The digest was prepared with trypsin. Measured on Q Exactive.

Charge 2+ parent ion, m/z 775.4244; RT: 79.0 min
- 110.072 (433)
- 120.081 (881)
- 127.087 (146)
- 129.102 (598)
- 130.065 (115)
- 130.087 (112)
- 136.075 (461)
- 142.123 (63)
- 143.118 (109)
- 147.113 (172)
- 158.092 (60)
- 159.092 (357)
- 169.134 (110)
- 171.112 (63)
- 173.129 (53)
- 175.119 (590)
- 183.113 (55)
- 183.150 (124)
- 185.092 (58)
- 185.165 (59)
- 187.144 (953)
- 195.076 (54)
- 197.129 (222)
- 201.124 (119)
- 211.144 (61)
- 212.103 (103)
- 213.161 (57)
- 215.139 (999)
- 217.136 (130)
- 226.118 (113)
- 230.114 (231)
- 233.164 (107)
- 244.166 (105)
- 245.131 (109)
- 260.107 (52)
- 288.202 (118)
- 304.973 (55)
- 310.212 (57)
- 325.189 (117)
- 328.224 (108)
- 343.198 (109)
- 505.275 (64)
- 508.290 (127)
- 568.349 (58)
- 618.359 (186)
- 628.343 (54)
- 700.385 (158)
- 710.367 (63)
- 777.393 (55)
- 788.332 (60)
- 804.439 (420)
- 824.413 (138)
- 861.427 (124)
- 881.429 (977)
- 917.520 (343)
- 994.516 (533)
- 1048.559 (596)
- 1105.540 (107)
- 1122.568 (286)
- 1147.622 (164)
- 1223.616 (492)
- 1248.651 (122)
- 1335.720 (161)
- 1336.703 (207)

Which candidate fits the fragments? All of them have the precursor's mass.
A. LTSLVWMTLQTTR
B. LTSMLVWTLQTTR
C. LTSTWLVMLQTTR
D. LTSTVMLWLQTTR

D, namely LTSTVMLWLQTTR.

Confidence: firm
Fragment assignments:
158.092 → y1-NH3
159.092 → imm(W)
175.119 → y1
187.144 → a2
197.129 → b2-H2O
215.139 → b2
325.189 → int(LQT-H2O)
343.198 → int(LQT)
505.275 → y4
618.359 → y5
710.367 → y12-NH3²⁺
804.439 → y6
917.520 → y7
1048.559 → y8
1147.622 → y9
1335.720 → y11